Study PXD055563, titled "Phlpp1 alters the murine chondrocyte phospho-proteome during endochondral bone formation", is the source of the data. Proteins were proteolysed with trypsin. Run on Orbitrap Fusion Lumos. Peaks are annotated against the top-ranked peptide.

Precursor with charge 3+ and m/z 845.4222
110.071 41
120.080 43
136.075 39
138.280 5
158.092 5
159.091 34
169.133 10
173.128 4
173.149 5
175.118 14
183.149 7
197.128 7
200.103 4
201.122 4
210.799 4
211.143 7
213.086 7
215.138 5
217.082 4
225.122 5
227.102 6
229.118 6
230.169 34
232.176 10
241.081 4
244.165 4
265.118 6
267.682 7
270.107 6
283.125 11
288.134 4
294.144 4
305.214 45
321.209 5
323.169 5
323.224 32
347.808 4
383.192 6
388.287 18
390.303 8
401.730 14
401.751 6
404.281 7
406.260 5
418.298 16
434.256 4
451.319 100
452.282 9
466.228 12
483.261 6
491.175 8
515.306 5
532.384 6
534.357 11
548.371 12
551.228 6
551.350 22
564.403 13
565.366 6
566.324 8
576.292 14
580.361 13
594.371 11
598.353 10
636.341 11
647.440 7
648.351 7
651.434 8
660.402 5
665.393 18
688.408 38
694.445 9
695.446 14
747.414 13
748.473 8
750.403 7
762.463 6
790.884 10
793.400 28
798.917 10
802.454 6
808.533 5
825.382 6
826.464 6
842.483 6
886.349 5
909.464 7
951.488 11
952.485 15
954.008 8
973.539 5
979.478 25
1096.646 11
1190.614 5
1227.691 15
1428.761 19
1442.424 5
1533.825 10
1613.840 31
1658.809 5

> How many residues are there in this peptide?
A total of 16 residues.

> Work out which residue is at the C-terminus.
Threonine, symbol T.

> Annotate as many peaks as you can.
120.080 is Imm-F; 136.075 is Imm-Y; 159.091 is Imm-W; 265.118 is y2-H2O; 283.125 is y2; 305.214 is intact tag; 406.260 is b1; 750.403 is b8(2+); 798.917 is b9-NH3(2+); 909.464 is b11(2+); 1096.646 is b4; 1227.691 is b5; 1428.761 is b7; 1613.840 is b9

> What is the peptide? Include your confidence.
(tmtpro)-TK(tmtpro)EEMSNANFGFTWYT 0.99

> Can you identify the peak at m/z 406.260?
At m/z 406.260: b1, corresponding to the first residue (T), charge 1+.